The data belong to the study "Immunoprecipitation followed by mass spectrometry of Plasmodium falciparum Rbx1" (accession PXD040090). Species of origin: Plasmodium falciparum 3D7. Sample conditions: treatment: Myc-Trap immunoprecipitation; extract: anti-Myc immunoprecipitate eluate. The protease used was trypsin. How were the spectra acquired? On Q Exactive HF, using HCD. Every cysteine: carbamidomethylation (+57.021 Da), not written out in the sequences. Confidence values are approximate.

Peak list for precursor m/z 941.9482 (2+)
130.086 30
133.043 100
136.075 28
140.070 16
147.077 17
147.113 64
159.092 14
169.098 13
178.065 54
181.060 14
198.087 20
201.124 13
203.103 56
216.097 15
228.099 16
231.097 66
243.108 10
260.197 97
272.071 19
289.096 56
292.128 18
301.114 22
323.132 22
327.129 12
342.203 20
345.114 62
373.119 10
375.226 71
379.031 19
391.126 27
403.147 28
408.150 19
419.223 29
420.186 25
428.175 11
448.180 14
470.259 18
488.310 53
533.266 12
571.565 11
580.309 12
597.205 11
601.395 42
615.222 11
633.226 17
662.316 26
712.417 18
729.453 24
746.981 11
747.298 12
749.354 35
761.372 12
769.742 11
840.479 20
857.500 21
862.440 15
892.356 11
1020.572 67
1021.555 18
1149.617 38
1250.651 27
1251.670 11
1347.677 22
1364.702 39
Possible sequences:
1. TECQNTEYQQLLDIK	secure
Modifications: only the fixed ones; Formula: C79H127N21O30S; Precursor error: +2.1 ppm; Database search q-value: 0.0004; From protein: Keratin, type I cytoskeletal 10 (KRT10, P13645); Organism: Homo sapiens; Observed mass: 1881.882 Da
Peak assignments:
- y1-NH3, 130.086
- immonium C(cam), 133.043
- immonium Y, 136.075
- y1, 147.113
- internal NT-H2O, 198.087
- a2, 203.103
- internal NT, 216.097
- b2, 231.097
- internal QN, 243.108
- y2, 260.197
- internal CQ, 289.096
- internal YQ, 292.128
- internal LLD, 342.203
- b3-H2O, 373.119
- y3, 375.226
- b3, 391.126
- internal YQQ, 420.186
- internal QLLD, 470.259
- y4, 488.310
- y5, 601.395
- b5-H2O, 615.222
- b5, 633.226
- y6-NH3, 712.417
- y6, 729.453
- y7-NH3, 840.479
- y7, 857.500
- y8, 1020.572
- y9, 1149.617
- y10, 1250.651
- y11-NH3, 1347.677
- y11, 1364.702